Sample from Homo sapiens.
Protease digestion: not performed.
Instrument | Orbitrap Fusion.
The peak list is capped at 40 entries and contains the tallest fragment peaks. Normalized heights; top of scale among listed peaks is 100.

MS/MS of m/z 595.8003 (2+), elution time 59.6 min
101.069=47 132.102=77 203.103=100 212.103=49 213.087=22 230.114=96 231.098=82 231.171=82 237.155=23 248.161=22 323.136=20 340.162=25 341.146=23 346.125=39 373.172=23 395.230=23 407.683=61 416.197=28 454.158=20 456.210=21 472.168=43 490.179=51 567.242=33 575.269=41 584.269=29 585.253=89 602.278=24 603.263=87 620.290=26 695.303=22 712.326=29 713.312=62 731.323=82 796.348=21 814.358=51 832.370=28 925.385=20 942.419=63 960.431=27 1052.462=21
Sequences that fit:
1. TEDSGLQTQVI (firm, 99%)
Mods: none
Chemical formula: C49H83N13O21
Precursor error: +2.9 ppm
Share of listed intensity explained: 69%
Precursor neutral mass: 1189.586 Da
Peaks accounted for:
a2: 203.103
internal-QT: 230.114
b6-H2O: 585.253
b6: 603.263
b7: 731.323
b2: 231.098
y2: 231.171
y1: 132.102
b9-H2O: 942.419
b7-H2O: 713.312
b5: 490.179
b8-H2O: 814.358
internal-QT-H2O: 212.103
b5-H2O: 472.168
a6: 575.269
b3: 346.125
b8: 832.370
b9: 960.431
internal-DSGL: 373.172
b2-H2O: 213.087